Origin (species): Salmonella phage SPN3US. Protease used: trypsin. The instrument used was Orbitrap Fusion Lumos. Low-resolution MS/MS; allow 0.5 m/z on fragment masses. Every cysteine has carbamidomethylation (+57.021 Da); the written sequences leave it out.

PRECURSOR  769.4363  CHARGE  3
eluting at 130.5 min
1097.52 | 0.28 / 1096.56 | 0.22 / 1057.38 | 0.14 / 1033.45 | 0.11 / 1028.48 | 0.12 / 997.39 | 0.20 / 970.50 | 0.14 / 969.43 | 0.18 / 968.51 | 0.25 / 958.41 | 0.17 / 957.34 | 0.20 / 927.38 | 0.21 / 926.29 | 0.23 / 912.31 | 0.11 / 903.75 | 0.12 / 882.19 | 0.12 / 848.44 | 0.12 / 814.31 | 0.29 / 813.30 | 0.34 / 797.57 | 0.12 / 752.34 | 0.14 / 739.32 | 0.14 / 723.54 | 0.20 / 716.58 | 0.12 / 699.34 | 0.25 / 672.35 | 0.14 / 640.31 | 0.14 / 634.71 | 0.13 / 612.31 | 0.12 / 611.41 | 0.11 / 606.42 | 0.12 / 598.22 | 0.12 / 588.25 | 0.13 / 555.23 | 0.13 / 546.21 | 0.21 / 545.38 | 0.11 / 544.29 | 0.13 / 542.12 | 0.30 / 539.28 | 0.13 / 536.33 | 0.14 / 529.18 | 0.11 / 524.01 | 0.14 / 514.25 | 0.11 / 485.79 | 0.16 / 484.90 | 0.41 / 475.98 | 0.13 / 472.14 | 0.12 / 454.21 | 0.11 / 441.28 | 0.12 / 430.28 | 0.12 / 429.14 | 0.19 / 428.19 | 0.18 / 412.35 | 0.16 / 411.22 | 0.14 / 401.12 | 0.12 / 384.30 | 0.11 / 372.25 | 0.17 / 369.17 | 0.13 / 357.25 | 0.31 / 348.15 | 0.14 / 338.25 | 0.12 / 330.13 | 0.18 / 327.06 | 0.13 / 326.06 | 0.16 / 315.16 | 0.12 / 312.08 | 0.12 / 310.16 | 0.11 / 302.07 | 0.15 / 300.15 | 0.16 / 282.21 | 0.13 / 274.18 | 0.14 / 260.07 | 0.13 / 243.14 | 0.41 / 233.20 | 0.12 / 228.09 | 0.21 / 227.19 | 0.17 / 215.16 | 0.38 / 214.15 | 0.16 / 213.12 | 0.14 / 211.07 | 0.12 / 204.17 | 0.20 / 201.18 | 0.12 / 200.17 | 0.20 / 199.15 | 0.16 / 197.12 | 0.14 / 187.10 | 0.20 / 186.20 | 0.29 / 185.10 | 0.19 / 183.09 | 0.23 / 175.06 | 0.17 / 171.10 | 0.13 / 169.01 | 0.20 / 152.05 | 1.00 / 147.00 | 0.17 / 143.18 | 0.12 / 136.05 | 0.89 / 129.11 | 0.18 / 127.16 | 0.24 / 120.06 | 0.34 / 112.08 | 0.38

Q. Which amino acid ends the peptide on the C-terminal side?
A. K = lysine.

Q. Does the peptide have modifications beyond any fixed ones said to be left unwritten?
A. No, none to report.

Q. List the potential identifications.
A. LNKAGYEAYLVGGGVRDLLLGK
P(correct): 99%

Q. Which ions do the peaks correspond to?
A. 129.11 is y1-H2O, 136.05 is Y immonium, 147.00 is y1, 200.17 is a2, 204.17 is y2, 228.09 is b2, 243.14 is b5++, 912.31 is y17++

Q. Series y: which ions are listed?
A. y1, y2 and y17.

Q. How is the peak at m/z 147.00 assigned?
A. m/z 147.00 is labelled y1, which refers to the last residue (K), charge 1+.